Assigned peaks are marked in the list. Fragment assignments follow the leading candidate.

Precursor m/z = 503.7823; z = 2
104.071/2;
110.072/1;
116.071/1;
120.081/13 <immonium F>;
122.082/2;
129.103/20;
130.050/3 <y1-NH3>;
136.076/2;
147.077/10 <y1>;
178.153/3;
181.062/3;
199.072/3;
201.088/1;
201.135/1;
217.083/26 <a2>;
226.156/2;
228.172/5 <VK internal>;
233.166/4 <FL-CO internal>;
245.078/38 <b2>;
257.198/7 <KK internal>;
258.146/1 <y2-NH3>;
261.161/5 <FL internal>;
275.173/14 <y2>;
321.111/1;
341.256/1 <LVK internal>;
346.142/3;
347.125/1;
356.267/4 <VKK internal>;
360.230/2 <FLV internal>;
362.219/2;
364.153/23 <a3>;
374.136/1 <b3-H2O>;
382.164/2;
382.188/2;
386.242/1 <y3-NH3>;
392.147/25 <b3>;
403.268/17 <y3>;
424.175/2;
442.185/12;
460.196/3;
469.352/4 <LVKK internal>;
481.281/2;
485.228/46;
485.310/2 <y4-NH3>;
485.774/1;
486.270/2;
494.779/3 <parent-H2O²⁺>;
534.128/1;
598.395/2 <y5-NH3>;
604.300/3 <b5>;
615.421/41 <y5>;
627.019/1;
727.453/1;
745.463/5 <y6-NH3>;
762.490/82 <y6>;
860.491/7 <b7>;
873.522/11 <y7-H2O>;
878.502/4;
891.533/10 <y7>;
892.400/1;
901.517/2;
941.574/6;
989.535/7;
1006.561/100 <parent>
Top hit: DEFLVKKQ
How sure: 99%
Modified residues: none; Calculated mass: 1005.5495 Da; Bonds covered: 6 of 7; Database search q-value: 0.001; Protein: Cytoplasmic aconitate hydratase (ACO1, P21399); Location: 51-58; Neutral mass: 1005.550 Da; Residues whose order the peaks leave open: L4-V5

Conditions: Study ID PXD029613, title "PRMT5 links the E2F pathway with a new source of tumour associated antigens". Organism: Homo sapiens. HLA class I complexes immunoprecipitated with W6/32 antibody, eluted with acetic acid, peptides separated on ProSwift RP-1S into two pooled fractions (even/odd), label-free, Orbitrap Fusion Lumos. Experimental condition: strain: HCT116; material: colon cancer cells. Undigested sample; no protease applied. The mass spectrometer used for acquisition was Orbitrap Fusion Lumos.